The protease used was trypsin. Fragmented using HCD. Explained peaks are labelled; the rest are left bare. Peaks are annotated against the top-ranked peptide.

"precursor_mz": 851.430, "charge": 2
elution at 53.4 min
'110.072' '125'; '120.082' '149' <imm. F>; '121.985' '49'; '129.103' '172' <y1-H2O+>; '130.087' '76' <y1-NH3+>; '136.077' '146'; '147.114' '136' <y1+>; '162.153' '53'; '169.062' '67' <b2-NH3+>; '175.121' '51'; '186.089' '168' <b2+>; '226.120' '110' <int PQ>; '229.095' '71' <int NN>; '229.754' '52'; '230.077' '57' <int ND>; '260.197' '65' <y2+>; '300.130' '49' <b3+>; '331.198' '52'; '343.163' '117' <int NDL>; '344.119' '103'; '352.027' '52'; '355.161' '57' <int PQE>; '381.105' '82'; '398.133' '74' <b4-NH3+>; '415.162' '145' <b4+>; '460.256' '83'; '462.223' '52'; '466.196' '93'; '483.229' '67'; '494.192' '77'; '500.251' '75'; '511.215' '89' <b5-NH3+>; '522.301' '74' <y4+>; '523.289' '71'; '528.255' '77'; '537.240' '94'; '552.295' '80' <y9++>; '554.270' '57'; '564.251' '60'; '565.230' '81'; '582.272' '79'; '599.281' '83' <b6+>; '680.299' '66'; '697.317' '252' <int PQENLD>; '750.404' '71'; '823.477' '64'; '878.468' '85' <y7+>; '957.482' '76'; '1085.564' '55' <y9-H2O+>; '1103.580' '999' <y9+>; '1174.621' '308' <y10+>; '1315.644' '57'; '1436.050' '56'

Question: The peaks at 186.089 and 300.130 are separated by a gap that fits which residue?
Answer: The difference is 114.041, which corresponds to asparagine (N), residue mass 114.043.

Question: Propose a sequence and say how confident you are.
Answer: ANNDLAPQENLDFIK
Reliability: very strong, 99%
Competing matches: none

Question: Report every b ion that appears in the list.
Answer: b2, b3, b4 and b6.

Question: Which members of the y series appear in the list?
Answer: y1, y2, y4, y7, y9 and y10.

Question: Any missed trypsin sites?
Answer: Missed cleavages: none.

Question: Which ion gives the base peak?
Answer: Ion y9+ is the peak at m/z 1103.580: the last 9 residues (PQENLDFIK), charge 1+.